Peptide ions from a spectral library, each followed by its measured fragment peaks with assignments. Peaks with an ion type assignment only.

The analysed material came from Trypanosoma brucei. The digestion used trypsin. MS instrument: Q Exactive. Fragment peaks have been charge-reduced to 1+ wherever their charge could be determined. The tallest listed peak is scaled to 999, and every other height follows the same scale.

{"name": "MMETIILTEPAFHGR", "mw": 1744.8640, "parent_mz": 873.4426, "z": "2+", "mzs": [1253.6957, 1140.6223, 1027.5374, 914.4496, 813.4011, 684.3594, 606.2639, 588.2540, 578.2689, 493.1820, 475.1684, 392.1337, 263.0897, 235.0945, 175.1196, 120.0810, 110.0723, 104.0536], "intensities": [164, 871, 628, 999, 128, 851, 57, 126, 65, 169, 217, 146, 174, 134, 419, 306, 191, 142], "annotation": ["y11", "y10", "y9", "y8", "y7", "y6", "b5", "b5-H2O", "a5", "b4", "b4-H2O", "b3", "b2", "a2", "y1", "F immonium", "H immonium", "M immonium"]}
How sure: 99%

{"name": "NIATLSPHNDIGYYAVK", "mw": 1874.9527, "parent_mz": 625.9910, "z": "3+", "mzs": [1648.8350, 1577.7972, 1363.6552, 1276.6360, 1179.5815, 1042.5160, 700.3669, 317.2196, 246.1814, 228.1348, 200.1398, 147.1130, 136.0761, 130.0866, 129.1026, 110.0718], "intensities": [243, 74, 86, 566, 347, 166, 98, 60, 92, 237, 999, 182, 322, 113, 216, 195], "annotation": ["y15", "y14", "y12", "y11", "y10", "y9", "y6", "y3", "y2", "b2", "a2", "y1", "Y immonium", "y1-NH3", "y1-H2O", "H immonium"]}
How sure: 99%

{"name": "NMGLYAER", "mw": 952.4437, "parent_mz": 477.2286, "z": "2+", "mzs": [708.3676, 651.3473, 538.2639, 375.2006, 303.1129, 246.0911, 229.0649, 218.0961, 175.1194, 158.0930, 157.1088, 136.0760, 112.0875, 104.0534, 102.0555], "intensities": [999, 184, 349, 125, 101, 179, 53, 230, 533, 49, 56, 642, 100, 119, 72], "annotation": ["y6", "y5", "y4", "y3", "b3", "b2", "b2-NH3", "a2", "y1", "y1-NH3", "y1-H2O", "Y immonium", "R-NH3 immonium", "M immonium", "E immonium"]}
How sure: 99%